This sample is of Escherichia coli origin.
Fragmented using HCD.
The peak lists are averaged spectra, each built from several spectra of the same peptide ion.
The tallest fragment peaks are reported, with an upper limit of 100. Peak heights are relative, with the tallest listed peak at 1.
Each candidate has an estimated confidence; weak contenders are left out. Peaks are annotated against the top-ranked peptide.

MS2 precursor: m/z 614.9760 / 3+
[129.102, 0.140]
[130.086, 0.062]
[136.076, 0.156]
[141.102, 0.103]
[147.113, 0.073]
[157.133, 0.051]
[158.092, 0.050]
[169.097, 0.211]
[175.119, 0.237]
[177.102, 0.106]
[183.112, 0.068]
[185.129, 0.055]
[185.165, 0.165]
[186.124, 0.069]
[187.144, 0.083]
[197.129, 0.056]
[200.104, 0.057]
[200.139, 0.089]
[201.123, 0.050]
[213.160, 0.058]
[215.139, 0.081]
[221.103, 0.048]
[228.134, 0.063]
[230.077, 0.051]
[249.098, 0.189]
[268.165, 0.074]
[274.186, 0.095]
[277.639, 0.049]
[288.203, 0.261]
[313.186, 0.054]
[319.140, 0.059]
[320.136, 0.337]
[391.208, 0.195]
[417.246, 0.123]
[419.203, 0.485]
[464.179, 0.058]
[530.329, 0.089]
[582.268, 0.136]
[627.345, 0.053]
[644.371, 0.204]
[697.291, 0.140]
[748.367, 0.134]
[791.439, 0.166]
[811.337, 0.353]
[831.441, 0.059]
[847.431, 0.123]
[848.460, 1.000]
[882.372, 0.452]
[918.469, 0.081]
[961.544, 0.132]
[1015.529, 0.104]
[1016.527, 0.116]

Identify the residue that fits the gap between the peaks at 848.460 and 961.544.
They sit 113.084 apart, and that matches leucine or isoleucine (L/I) (residue mass 113.084).

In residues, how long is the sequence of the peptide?
Residues: 16.

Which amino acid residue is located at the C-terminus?
Arginine (R)

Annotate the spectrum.
848.460 y7 | 419.203 b4 | 882.372 b8 | 811.337 b7 | 320.136 b3 | 288.203 y2 | 175.119 y1 | 644.371 y5 | 391.208 a4 | 249.098 b2 | 791.439 y6 | 136.076 Y immonium | 697.291 b6 | 582.268 b5 | 961.544 y8 | 417.246 y3 | 530.329 y4 | 200.139 internal NI-CO | 228.134 internal NI | 319.140 internal GFN | 831.441 y7-NH3 | 464.179 internal YDNA | 185.129 internal AI | 627.345 y5-NH3 | 230.077 internal DN | 157.133 internal AI-CO | 158.092 y1-NH3 | 221.103 a2

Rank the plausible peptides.
Q[Gln->pyro-Glu]HAVYDNAIGFNIELR
ID confidence: confident, 99%

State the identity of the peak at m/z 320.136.
Assignment for m/z 320.136: b3, i.e. the first 3 residues (QHA), charge 1+.